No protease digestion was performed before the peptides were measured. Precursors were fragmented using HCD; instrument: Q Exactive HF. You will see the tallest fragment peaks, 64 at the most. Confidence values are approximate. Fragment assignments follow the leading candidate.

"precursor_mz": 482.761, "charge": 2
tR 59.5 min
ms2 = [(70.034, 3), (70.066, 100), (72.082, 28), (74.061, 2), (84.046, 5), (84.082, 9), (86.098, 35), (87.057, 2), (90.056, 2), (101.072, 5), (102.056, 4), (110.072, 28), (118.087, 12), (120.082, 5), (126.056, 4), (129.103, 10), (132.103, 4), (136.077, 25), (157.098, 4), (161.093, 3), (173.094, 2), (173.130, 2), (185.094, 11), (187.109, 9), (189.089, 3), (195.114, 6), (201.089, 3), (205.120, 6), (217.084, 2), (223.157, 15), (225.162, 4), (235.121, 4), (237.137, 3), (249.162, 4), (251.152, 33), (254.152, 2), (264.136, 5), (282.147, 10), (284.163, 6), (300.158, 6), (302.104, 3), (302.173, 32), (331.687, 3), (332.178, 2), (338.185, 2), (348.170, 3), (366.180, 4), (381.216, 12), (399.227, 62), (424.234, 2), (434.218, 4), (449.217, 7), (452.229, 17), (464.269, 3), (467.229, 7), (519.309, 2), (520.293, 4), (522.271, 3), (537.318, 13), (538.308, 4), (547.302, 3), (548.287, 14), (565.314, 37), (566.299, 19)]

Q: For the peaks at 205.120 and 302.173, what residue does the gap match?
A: Peak-to-peak difference 97.053; matches proline (P), residue mass 97.053.

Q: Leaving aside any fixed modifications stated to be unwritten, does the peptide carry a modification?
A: No, none.

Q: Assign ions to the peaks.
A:
70.066 → P immonium
72.082 → V immonium
74.061 → T immonium
86.098 → L/I immonium
110.072 → H immonium
118.087 → y1+
157.098 → internal PS-CO
185.094 → internal PS
187.109 → y2-H2O+
189.089 → internal DT-CO
195.114 → internal PP
205.120 → y2+
217.084 → internal DT
223.157 → a2+
251.152 → b2+
264.136 → internal PPS-H2O
282.147 → internal PPS
284.163 → y3-H2O+
302.173 → y3+
332.178 → b6++
338.185 → a3+
348.170 → b3-H2O+
366.180 → b3+
381.216 → y4-H2O+
399.227 → y4+
449.217 → b4-H2O+
467.229 → b4+
538.308 → a5+
548.287 → b5-H2O+
566.299 → b5+

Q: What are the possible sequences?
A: HLDTVPPSV
Assignment confidence: 90%

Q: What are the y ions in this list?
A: y1, y2, y3 and y4.

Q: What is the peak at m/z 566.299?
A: mz=566.299; ion=b5+; description=the first 5 residues (HLDTV), charge 1+

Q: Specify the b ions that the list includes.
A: b2, b3, b4, b5 and b6.